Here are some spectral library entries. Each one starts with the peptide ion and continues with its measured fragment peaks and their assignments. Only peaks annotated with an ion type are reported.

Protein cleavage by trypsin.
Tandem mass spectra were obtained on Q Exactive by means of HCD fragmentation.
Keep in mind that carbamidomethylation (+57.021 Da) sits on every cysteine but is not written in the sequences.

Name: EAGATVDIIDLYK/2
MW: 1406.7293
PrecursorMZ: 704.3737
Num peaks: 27
102.055 29 a1
129.102 34 y1-H2O
130.086 25 y1-NH3
136.076 61 Imm-Y
147.113 40 y1
173.092 100 a2
173.128 44 internal TV-CO
183.076 88 b2-H2O
201.087 33 b2
201.123 38 internal TV
229.118 41 internal DI
230.113 20 a3
240.098 21 b3-H2O
258.108 41 b3
310.176 53 y2
311.135 33 b4-H2O
316.150 29 internal TVD
342.202 32 internal DII
412.182 50 b5-H2O
423.260 35 y3
457.229 47 internal DIID
538.287 48 y4
651.371 34 y5
764.454 33 y6
879.482 93 y7
978.550 56 y8
1079.598 45 y9
P(correct): 99%